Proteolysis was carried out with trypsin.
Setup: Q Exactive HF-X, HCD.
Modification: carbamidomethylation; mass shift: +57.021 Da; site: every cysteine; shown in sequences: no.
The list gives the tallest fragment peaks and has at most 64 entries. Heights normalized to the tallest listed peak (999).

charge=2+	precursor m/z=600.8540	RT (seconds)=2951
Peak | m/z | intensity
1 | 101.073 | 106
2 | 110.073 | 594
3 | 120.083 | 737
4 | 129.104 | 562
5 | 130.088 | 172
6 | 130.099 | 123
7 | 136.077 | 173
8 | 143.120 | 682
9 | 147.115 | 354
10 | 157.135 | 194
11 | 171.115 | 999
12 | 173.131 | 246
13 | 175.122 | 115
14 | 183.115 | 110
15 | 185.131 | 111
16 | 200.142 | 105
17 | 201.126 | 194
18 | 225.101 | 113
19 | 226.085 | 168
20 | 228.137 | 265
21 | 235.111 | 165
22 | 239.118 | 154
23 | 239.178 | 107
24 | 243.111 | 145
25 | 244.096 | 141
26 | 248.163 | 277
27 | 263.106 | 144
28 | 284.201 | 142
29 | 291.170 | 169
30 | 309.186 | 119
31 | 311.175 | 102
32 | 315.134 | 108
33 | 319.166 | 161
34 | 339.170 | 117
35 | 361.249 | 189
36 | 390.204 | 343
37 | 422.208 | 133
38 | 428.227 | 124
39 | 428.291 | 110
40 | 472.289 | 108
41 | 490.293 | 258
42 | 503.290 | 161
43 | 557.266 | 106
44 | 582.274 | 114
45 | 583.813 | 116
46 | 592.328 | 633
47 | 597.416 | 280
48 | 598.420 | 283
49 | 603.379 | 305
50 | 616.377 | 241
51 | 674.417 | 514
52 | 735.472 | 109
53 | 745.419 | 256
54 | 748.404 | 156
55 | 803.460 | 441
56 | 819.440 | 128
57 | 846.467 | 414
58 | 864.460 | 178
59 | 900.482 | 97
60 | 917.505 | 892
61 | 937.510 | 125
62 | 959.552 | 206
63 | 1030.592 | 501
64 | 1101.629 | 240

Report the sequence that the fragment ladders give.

Precursor (2+) at m/z 600.8540: neutral mass 1199.693 Da.

From a start of water plus a proton (19.018), the y ions read from the C-terminal end:
y1 147.115: +128.097 = K
y2 248.163: +101.048 = T
y3 361.249: +113.086 = L/I
y4 490.293: +129.044 = E
y5 603.379: +113.086 = L/I
y6 674.417: +71.038 = A
y7 803.460: +129.043 = E
y8 917.505: +114.045 = N
y9 1030.592: +113.087 = L/I
y10 1101.629: +71.037 = A
Last y ion to MH+: 99.07 = V

b ions: N-terminus first, starting mass one proton (1.007):
b2 171.115: +170.108 = possibly A + V, or G + L/I
b3 284.201: +113.086 = L/I

The sequence assigned to this spectrum is VALNEALEITK, and its computed mass is 1199.676 Da. These steps cannot tell L from I.

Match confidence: confident, 99%
Fragment annotation:
y1-18 129.104
y1-17 130.088
a2 143.120
y1 147.115
internal-AL-28 157.135
b2 171.115
internal-AL 185.131
internal-LN-28 200.142
internal-NE-18 226.085
internal-LN 228.137
internal-NE 244.096
y2 248.163
b3 284.201
internal-NEA 315.134
y3 361.249
y4 490.293
y5 603.379
y6 674.417
y7 803.460
y8-17 900.482
y8 917.505
y9 1030.592
y10 1101.629